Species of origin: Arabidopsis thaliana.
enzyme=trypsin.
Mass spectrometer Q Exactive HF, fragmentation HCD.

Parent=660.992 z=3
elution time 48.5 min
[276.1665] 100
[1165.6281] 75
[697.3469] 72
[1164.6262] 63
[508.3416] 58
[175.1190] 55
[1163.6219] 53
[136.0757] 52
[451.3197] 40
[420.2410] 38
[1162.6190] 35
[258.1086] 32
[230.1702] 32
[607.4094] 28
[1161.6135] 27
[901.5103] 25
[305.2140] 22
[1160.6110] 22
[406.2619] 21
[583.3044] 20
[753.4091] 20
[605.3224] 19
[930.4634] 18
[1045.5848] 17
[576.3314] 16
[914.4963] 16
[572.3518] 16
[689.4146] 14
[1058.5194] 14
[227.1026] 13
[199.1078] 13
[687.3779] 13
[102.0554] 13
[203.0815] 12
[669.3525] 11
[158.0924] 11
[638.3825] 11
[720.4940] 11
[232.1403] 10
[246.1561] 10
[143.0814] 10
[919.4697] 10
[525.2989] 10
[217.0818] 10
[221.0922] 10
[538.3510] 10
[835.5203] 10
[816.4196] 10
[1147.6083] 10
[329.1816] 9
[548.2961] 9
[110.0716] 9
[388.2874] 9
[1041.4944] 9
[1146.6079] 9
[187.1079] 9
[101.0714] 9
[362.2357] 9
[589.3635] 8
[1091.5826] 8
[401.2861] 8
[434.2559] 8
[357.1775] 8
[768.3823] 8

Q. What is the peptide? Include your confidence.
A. (+304.21)-DYNPEQNEDNVLAR (confidence 99%)

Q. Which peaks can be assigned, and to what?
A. 697.3469 [b3] | 175.1190 [y1] | 136.0757 [immonium Y] | 420.2410 [b1] | 305.2140 [whole tag] | 583.3044 [b2] | 930.4634 [y8] | 572.3518 [y5] | 1058.5194 [y9] | 687.3779 [y6] | 102.0554 [immonium E] | 669.3525 [a3] | 158.0924 [y1-17] | 246.1561 [y2] | 816.4196 [y7] | 1041.4944 [y9-17] | 101.0714 [immonium Q]
Likely also present: (+304.21)-DGVILGADTR/2 at m/z 660.88, with 276.1665 [y2] | 576.3314 [b3] | 689.4146 [b4] | 901.5103 [y9] | 1045.5848 [b8]